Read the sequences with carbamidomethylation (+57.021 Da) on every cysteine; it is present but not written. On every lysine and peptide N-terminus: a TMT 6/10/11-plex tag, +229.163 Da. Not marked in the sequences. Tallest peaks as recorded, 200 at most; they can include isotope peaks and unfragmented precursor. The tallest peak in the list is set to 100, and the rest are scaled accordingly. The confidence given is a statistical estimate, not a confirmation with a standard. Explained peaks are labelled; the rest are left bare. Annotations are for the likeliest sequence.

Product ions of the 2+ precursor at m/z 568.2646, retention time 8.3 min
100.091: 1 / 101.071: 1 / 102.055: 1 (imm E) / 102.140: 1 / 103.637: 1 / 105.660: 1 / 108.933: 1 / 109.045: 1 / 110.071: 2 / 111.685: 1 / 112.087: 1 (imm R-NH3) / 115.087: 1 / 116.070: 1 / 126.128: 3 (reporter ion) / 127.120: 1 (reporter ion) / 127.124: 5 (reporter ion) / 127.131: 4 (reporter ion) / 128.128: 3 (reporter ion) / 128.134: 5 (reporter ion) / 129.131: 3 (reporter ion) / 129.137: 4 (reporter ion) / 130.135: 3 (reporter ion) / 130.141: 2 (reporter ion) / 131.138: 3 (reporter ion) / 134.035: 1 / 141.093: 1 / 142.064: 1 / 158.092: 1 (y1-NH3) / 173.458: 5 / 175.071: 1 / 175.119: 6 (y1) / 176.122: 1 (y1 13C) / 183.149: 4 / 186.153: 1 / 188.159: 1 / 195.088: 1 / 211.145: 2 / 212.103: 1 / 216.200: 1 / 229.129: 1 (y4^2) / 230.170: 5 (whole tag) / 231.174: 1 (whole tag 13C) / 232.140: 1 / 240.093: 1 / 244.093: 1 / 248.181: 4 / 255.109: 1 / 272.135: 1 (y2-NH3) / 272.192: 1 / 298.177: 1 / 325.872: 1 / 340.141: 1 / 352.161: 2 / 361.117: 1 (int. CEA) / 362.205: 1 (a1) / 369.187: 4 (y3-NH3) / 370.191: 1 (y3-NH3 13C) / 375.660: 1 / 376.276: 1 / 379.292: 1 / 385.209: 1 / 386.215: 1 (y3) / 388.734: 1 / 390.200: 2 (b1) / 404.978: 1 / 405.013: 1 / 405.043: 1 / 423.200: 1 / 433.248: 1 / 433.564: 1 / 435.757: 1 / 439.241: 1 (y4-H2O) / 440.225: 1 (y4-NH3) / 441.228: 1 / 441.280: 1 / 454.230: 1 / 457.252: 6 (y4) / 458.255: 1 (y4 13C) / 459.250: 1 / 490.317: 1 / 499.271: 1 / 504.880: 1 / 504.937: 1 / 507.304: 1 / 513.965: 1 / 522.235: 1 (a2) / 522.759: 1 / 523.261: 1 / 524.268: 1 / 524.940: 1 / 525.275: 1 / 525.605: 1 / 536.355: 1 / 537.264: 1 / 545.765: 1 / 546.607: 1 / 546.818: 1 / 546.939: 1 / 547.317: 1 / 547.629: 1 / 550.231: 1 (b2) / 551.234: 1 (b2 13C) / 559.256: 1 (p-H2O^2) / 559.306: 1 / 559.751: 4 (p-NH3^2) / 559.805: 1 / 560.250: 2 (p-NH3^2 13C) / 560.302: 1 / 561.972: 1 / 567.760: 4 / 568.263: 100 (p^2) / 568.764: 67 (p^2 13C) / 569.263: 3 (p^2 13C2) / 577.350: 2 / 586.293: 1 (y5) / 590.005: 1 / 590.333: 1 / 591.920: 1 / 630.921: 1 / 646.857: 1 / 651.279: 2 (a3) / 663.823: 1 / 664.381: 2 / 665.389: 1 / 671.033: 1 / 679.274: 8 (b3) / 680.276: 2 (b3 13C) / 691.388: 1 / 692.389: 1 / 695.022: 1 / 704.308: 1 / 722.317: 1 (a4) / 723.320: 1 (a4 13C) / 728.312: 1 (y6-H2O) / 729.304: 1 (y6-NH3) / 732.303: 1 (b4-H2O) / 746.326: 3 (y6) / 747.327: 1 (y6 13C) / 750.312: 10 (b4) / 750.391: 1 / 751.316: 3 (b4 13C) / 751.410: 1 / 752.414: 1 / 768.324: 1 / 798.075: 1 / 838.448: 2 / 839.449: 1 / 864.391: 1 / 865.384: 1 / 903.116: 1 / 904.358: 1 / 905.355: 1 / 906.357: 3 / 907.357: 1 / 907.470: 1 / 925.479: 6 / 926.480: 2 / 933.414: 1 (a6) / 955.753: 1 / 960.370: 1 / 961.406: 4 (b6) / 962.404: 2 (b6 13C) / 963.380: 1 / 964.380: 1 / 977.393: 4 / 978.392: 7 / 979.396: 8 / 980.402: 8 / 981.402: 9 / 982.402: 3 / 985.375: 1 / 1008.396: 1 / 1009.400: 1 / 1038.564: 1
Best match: CCEAPNR [95%]
Mods: only the fixed ones
Precursor mass error: +2.9 ppm
Intensity explained: 70%
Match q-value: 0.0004
Protein: Dynein axonemal heavy chain 10 (DNAH10, Q8IVF4)
Protein's organism: Homo sapiens
Order not shown by the fragments: P5-N6

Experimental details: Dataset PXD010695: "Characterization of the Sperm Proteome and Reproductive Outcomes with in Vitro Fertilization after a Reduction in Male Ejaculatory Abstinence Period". The sample was sourced from Homo sapiens. Enzyme used for proteolysis: trypsin. Instrument: Orbitrap Fusion, HCD.